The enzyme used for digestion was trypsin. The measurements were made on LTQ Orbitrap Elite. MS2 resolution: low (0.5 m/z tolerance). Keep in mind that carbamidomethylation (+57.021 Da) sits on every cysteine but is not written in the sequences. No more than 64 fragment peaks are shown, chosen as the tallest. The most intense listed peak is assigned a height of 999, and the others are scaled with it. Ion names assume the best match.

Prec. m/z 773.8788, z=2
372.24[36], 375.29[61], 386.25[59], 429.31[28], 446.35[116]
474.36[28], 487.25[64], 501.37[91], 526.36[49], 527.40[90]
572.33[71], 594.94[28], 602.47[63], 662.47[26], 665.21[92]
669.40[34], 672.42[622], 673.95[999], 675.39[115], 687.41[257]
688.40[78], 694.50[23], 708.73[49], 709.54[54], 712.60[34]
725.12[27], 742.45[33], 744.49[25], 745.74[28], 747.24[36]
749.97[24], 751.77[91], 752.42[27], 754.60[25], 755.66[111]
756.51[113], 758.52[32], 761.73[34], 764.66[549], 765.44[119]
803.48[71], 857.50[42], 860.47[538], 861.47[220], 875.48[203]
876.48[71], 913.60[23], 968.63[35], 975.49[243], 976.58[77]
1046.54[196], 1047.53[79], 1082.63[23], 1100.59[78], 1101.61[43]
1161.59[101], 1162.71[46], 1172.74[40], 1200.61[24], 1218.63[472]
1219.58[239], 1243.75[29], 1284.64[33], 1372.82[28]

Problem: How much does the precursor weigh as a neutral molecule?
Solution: First m/z − 1.00728, then × 2: 1545.743 Da.

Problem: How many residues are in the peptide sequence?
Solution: 15 residues long.

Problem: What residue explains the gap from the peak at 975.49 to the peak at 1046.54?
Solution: Gap of 71.05 observed, consistent with residue mass 71.04 for alanine (A).

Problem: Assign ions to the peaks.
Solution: 375.29 y3, 474.36 y4, 672.42 y6, 803.48 y7, 860.47 y8, 975.49 y9, 1046.54 y10, 1161.59 y11, 1218.63 y12, 673.95 y13 2+, 386.25 b4, 501.37 b5, 572.33 b6, 687.41 b7, 744.49 b8, 875.48 b9, 1172.74 b12, 1243.75 b13, 1372.82 b14, 1200.61 y12-H2O, 669.40 b7-H2O, 857.50 b9-H2O, 764.66 precursor-H2O 2+, 688.40 b7 13C, 861.47 y8 13C, 876.48 b9 13C, 976.58 y9 13C, 1047.53 y10 13C, 1162.71 y11 13C, 1219.58 y12 13C

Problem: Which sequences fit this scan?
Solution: SLKGDADGMPTVAER, confident

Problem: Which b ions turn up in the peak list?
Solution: b4, b5, b6, b7, b8, b9, b12, b13 and b14.

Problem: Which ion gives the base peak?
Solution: m/z 673.95 is labelled y13 2+, which refers to the last 13 residues (KGDADGMPTVAER), charge 2+.

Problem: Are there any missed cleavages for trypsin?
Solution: Cleavage did not occur after K3; the total is 1.

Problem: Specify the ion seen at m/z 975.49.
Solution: Peak m/z 975.49 -> y9: the last 9 residues (DGMPTVAER), charge 1+.